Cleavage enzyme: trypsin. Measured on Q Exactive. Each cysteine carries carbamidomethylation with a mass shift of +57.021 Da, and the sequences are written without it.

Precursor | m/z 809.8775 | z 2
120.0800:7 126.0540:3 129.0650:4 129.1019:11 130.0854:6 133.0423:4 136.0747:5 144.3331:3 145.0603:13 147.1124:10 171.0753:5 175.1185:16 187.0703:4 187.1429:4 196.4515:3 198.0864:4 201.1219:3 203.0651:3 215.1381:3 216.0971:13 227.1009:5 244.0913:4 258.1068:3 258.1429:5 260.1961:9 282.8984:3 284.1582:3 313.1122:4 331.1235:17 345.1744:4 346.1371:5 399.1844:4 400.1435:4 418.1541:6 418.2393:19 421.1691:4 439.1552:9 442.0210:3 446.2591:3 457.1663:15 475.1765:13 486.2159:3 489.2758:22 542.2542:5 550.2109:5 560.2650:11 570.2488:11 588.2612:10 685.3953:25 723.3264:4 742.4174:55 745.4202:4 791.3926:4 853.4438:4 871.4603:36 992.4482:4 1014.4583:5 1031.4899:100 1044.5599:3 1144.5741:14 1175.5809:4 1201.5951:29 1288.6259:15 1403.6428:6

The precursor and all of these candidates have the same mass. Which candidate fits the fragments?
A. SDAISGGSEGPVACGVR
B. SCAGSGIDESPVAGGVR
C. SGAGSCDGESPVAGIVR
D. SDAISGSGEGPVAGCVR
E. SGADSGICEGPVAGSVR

Select E (SGADSGICEGPVAGSVR).

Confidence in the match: confident
Fragment ions: 129.0650 is GA internal | 133.0423 is imm(C(cam)) | 145.0603 is b2 | 175.1185 is y1 | 187.0703 is AD internal | 198.0864 is b3-18 | 203.0651 is DS internal | 216.0971 is b3 | 244.0913 is GAD internal | 258.1429 is SGI internal | 313.1122 is b4-18 | 331.1235 is b4 | 400.1435 is b5-18 | 418.1541 is b5 | 418.2393 is y4 | 457.1663 is b6-18 | 475.1765 is b6 | 489.2758 is y5 | 560.2650 is a7 | 570.2488 is b7-18 | 588.2612 is b7 | 685.3953 is y7 | 742.4174 is y8 | 853.4438 is y9-18 | 871.4603 is y9 | 1014.4583 is y10-17 | 1031.4899 is y10 | 1144.5741 is y11 | 1201.5951 is y12 | 1288.6259 is y13 | 1403.6428 is y14